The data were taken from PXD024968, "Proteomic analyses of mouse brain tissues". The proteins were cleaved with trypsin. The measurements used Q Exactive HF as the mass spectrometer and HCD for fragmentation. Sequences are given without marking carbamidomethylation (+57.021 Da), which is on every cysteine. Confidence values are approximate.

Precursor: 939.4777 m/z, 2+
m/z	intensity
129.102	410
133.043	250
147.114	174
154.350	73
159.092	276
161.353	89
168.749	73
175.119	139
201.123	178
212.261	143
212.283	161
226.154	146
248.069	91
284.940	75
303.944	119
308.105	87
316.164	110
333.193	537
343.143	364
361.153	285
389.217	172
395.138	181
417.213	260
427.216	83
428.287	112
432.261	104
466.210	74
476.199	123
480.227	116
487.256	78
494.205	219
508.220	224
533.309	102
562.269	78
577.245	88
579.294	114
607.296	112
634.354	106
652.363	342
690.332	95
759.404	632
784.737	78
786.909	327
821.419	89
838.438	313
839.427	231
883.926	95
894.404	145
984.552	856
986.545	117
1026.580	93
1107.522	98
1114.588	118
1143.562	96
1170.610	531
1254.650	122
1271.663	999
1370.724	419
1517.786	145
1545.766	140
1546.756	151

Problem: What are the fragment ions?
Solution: 1271.663 = y11, 984.552 = y8, 759.404 = y6, 333.193 = y2, 1170.610 = y10, 1370.724 = y12, 129.102 = y1-H2O, 343.143 = b3-H2O, 652.363 = int(PKPETV), 361.153 = b3, 159.092 = imm(W), 133.043 = imm(C(cam)), 839.427 = y14(2+), 508.220 = b4, 494.205 = int(SCFV), 395.138 = int(SCF), 201.123 = b2, 147.114 = y1, 1546.756 = b14 M+1, 226.154 = int(PK), 894.404 = b8, 1517.786 = y13, 1545.766 = b14, 1254.650 = y11-NH3, 480.227 = a4, 579.294 = a5, 607.296 = b5, 316.164 = y2-NH3, 432.261 = y3, 533.309 = y4, 690.332 = b6-H2O, 248.069 = int(SC), 308.105 = int(CF), 427.216 = int(PETV)

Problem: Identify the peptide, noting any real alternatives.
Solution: LSCFVTGEPKPETVWK 0.99